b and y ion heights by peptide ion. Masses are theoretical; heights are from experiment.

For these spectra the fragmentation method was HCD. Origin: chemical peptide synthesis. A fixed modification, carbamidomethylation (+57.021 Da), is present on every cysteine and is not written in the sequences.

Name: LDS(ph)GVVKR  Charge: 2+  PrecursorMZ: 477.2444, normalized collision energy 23
(175.119,25) [y1] (229.118,18) [b2] (279.690,3) [y5++] (303.214,18) [y2] (363.189,100) [y6++]
(396.117,29) [b3] (402.282,34) [y3] (420.702,47) [y7++] (501.351,5) [y4] (552.207,12) [b5]
(558.372,42) [y5] (651.275,5) [b6] (725.371,15) [y6] (779.370,6) [b7] (840.398,11) [y7]

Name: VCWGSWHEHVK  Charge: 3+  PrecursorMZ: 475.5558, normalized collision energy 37
(147.113,100) [y1] (246.181,26) [y2] (260.106,25) [b2] (325.174,6) [y5++] (383.240,33) [y3]
(418.214,8) [y6++] (461.730,6) [y7++] (490.241,17) [y8++] (512.283,24) [y4] (583.281,6) [y9++]
(590.239,4) [b5] (649.342,30) [y5] (663.296,4) [y10++] (835.421,10) [y6] (922.453,11) [y7]
(979.474,41) [y8] (1165.554,2) [y9] (1179.479,1) [b9]

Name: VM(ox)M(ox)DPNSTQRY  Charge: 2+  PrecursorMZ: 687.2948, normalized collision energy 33
(247.111,22) [b2] (338.182,5) [y2] (394.146,4) [b3] (433.212,6) [y7++] (466.241,6) [y3]
(509.173,9) [b4] (564.243,2) [y9++] (567.289,8) [y4] (596.758,2) [b10++] (637.761,9) [y10++]
(654.321,10) [y5] (768.363,6) [y6] (865.416,100) [y7] (980.443,21) [y8] (1127.479,19) [y9]

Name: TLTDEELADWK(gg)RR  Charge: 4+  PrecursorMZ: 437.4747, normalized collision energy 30
(175.119,5) [y1] (215.139,17) [b2] (315.839,1) [y6+++] (316.187,3) [b3] (380.222,38) [y4++]
(431.214,7) [b4] (437.736,25) [y5++] (473.254,100) [y6++] (529.796,68) [y7++] (560.256,5) [b5]
(594.318,16) [y8++] (658.839,15) [y9++] (689.299,4) [b6] (716.352,10) [y10++] (766.876,2) [y11++]

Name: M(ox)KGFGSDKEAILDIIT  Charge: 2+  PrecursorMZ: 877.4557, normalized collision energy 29
(120.066,4) [y1] (233.150,12) [y2] (276.138,10) [b2] (333.159,6) [b3] (480.228,7) [b4]
(534.245,9) [b10++] (590.787,18) [b11++] (647.329,19) [b12++] (704.842,100) [b13++] (739.308,6) [b7]
(761.385,72) [b14++] (803.938,8) [y15++] (817.927,27) [b15++] (996.445,6) [b9] (1067.483,10) [b10]
(1180.567,14) [b11] (1293.651,5) [b12] (1408.678,7) [b13] (1521.762,6) [b14]

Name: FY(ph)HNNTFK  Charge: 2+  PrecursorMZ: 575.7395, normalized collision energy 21
(147.113,59) [y1] (294.181,35) [y2] (380.690,76) [y6++] (391.105,73) [b2] (395.229,8) [y3]
(502.205,58) [y7++] (509.272,15) [y4] (528.164,24) [b3] (623.315,28) [y5] (642.207,9) [b4]
(756.250,13) [b5] (760.374,100) [y6] (857.298,25) [b6] (1004.366,65) [b7]

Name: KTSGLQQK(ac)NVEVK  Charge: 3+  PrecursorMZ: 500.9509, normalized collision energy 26
(147.113,38) [y1] (230.150,7) [b2] (244.147,2) [b5++] (246.181,37) [y2] (294.671,2) [y5++]
(308.177,12) [b6++] (317.182,4) [b3] (372.206,4) [b7++] (374.203,24) [b4] (375.224,26) [y3]
(379.724,14) [y6++] (443.753,20) [y7++] (457.259,19) [b8++] (474.292,23) [y4] (487.287,90) [b5]
(507.783,15) [y8++] (514.280,10) [b9++] (563.814,13) [b10++] (564.325,7) [y9++] (588.335,100) [y5]
(592.835,1) [y10++] (615.346,42) [b6] (628.336,6) [b11++] (636.351,3) [y11++] (677.870,4) [b12++]
(686.875,3) [y12++] (743.405,30) [b7] (758.441,69) [y6] (886.499,53) [y7] (913.510,5) [b8]
(1014.558,2) [y8] (1027.553,4) [b9] (1255.664,2) [b11]

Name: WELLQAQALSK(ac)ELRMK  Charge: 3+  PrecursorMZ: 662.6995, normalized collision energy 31
(147.113,8) [y1] (278.153,3) [y2] (316.129,57) [b2] (423.747,3) [y6++] (429.213,16) [b3]
(434.254,12) [y3] (467.263,3) [y7++] (523.805,4) [y8++] (547.338,12) [y4] (559.324,5) [y9++]
(623.353,11) [y10++] (658.871,34) [y11++] (676.381,14) [y5] (722.901,51) [y12++] (779.443,83) [y13++]
(835.985,100) [y14++] (846.487,18) [y6] (900.506,44) [y15++] (933.519,49) [y7] (1046.603,29) [y8]
(1117.640,42) [y9] (1245.698,19) [y10] (1316.735,28) [y11] (1444.794,4) [y12]

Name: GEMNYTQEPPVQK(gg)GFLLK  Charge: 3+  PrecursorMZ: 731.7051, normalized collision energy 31
(147.113,8) [y1] (187.071,19) [b2] (260.197,6) [y2] (318.112,4) [b3] (373.281,3) [y3]
(432.155,3) [b4] (520.349,1) [y4] (572.348,9) [y9++] (577.371,9) [y5] (595.218,5) [b5]
(620.874,100) [y10++] (685.396,2) [y11++] (749.425,2) [y12++] (799.949,6) [y13++] (819.509,8) [y6]
(881.480,2) [y14++] (938.502,2) [y15++] (947.567,7) [y7] (953.367,1) [b8] (1046.636,2) [y8]
(1143.688,11) [y9] (1240.741,33) [y10] (1369.784,4) [y11]

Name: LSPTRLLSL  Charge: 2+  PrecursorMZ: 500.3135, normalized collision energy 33
(132.102,23) [y1] (201.123,25) [b2] (219.134,25) [y2] (334.708,13) [b6++] (391.250,4) [b7++]
(400.255,71) [y7++] (601.403,6) [y5] (668.409,19) [b6] (702.451,29) [y6] (781.493,6) [b7]
(799.504,100) [y7] (868.525,6) [b8] (886.536,22) [y8]

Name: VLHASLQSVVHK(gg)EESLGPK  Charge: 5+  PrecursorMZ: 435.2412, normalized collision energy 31
(147.113,46) [y1] (213.160,20) [b2] (244.166,49) [y2] (301.187,100) [y3] (350.219,32) [b3]
(380.198,9) [y7++] (414.271,28) [y4] (421.256,22) [b4] (446.245,16) [y11+++] (501.303,41) [y5]
(508.288,75) [b5] (569.796,85) [y9++] (586.333,9) [b11++] (619.330,95) [y10++] (621.372,28) [b6]
(630.346,27) [y6] (668.865,22) [y11++] (712.381,73) [y12++] (749.430,10) [b7] (759.388,50) [y7]
(1001.526,34) [y8]

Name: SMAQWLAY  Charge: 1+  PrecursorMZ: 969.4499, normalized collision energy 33
(182.081,7) [y1] (219.080,93) [b2] (253.118,11) [y2] (290.117,71) [b3] (366.202,6) [y3]
(418.175,96) [b4] (552.282,5) [y4] (604.255,100) [b5] (717.339,56) [b6] (788.376,28) [b7]

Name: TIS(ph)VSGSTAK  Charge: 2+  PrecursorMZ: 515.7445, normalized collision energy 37
(147.113,100) [y1] (215.139,35) [b2] (218.150,25) [y2] (319.198,22) [y3] (406.230,15) [y4]
(463.251,32) [y5] (550.283,91) [y6] (649.352,28) [y7] (816.350,17) [y8]